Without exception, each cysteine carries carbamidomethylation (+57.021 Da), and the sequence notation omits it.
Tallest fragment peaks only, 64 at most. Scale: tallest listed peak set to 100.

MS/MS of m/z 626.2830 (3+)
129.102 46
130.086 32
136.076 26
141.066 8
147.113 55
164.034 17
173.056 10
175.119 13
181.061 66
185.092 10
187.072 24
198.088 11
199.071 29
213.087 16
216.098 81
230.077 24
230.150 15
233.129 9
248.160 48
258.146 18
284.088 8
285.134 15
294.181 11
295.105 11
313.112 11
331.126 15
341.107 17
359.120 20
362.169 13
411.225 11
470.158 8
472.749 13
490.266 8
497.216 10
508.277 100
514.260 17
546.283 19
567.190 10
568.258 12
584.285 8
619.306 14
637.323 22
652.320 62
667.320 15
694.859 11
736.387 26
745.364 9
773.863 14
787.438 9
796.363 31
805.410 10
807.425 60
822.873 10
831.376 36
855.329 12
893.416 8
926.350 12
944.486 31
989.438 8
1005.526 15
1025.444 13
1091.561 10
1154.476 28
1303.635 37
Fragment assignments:
  129.102 y1-H2O
  130.086 y1-NH3
  136.076 Imm-Y
  147.113 y1
  173.056 N[Deamidated]G internal
  185.092 PD-CO internal
  187.072 GE internal
  198.088 b2-H2O
  199.071 b2-NH3
  213.087 PD internal
  216.098 b2
  230.077 N[Deamidated]GG internal
  230.150 y2-H2O
  248.160 y2
  285.134 FH internal
  313.112 b3-H2O
  331.126 b3
  359.120 N[Deamidated]GGE internal
  362.169 PYT internal
  411.225 y3
  472.749 y8++
  490.266 y4-H2O
  497.216 PDFH internal
  508.277 y4
  546.283 y9++
  619.306 y5-H2O
  637.323 y5
  652.320 y11++
  667.320 PDFHAV internal
  736.387 y6
  773.863 y14++
  807.425 y7
  822.873 y15-NH3++
  831.376 y15++
  944.486 y8
  1091.561 y9
  1303.635 y11
Proposed peptide: SQN[Deamidated]GGEPDFHAVEPYTK (very high)
PTMs: deamidation on N3
Chemical formula: C82H117N21O30
Theoretical neutral mass: 1875.8275 Da
Precursor error: -0.2 ppm
Explained intensity: 71%
Backbone bonds with an ion: 12 of 16
Species: Homo sapiens
Precursor neutral mass: 1875.827 Da
Residues the ladder does not order: S1-Q2, G4-E6, P7-D8

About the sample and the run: In terms of species, the sample is from Homo sapiens. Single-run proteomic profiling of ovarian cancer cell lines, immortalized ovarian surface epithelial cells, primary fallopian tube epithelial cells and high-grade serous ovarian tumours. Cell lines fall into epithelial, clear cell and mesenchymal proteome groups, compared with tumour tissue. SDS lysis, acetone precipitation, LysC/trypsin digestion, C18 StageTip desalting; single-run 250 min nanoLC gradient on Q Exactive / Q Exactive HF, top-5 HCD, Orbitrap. Recorded for this sample: material: high-grade serous ovarian tumour tissue; clinical group: high-grade serous ovarian cancer. Proteins were subjected to digestion with trypsin. For these spectra the fragmentation method was HCD.